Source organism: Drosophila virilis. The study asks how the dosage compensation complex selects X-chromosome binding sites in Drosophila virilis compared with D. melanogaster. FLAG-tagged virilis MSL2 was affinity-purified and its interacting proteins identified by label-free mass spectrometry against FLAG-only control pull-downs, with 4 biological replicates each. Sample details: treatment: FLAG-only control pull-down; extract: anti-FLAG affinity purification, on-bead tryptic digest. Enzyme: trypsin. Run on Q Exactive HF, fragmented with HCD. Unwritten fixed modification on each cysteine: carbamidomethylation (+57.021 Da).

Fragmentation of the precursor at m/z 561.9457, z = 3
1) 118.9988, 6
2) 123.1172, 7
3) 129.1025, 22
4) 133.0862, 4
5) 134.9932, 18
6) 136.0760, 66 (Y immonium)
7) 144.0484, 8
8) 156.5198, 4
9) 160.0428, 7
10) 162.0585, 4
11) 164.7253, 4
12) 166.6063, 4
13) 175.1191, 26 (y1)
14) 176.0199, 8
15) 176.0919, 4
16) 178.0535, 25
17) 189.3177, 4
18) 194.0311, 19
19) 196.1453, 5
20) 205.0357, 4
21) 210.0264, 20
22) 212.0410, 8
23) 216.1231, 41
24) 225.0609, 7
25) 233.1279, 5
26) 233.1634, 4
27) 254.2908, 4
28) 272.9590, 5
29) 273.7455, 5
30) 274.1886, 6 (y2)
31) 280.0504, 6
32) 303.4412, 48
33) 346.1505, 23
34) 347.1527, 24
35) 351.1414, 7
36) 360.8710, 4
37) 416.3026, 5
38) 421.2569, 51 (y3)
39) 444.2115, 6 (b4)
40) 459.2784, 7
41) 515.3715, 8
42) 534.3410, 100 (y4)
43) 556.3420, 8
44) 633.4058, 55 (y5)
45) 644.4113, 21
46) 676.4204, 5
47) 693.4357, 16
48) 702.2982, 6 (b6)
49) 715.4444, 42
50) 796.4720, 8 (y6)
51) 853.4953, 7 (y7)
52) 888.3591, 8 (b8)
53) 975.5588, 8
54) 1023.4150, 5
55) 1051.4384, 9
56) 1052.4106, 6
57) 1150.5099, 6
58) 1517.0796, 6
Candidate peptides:
#1 GKEEEEEGYVLFVR (very high, 99%)
Modified residues: none
Precursor error: +0.1 ppm
Protein match: Exosome complex exonuclease RRP44 (Dvir\GJ23805, B4LXN5)
Taxon: Drosophila virilis
Neutral mass: 1682.815 Da